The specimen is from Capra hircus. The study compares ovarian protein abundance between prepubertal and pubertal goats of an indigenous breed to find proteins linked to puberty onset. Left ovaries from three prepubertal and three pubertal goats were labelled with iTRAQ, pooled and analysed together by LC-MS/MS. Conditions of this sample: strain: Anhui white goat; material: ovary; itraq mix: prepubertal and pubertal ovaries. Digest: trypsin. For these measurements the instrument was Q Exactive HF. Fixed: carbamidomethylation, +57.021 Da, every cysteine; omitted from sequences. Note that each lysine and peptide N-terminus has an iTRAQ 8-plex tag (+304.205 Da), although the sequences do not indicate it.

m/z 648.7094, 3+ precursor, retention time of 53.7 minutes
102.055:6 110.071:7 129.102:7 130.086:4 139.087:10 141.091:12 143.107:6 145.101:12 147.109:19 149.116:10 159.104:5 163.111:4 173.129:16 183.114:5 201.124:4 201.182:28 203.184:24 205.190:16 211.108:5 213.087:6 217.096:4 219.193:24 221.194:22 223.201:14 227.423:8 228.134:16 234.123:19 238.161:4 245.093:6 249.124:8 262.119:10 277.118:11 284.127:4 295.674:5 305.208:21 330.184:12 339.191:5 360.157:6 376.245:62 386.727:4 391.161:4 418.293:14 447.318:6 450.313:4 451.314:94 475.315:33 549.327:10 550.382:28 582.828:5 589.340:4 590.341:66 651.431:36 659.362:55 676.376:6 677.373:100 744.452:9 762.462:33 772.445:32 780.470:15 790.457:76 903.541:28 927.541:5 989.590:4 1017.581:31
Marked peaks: 451.314 [y1 +K], 550.382 [y2 +V], 651.431 [y3 +T], 780.470 [y4 +E], 927.541 [y5 +F], 376.245 [b1 +A], 475.315 [b2 +V], 590.341 [b3 +D], 677.373 [b4 +S], 790.457 [b5 +L], 903.541 [b6 +L], 1017.581 [b7 +N], 762.462 [y4-H2O], 659.362 [b4-H2O], 772.445 [b5-H2O], 447.318 [a2], 989.590 [a7], 228.134 [int LN], 234.123 [int NF-CO], 249.124 [int FE-CO], 262.119 [int NF], 277.118 [int FE], 391.161 [int NFE], 102.055 [imm E], 305.208 [intact tag]
Leading candidate: AVDSLLNFETVK, 99%
Elemental formula: C74[13C]14H146N20[15N]2O26
Backbone bonds with an ion: 11 of 11
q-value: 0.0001
Source protein: ATP-binding cassette sub-family B member 6 (ABCB6, A0A452EPI7)
Position in protein: 460-471
Neutral mass: 1943.106 Da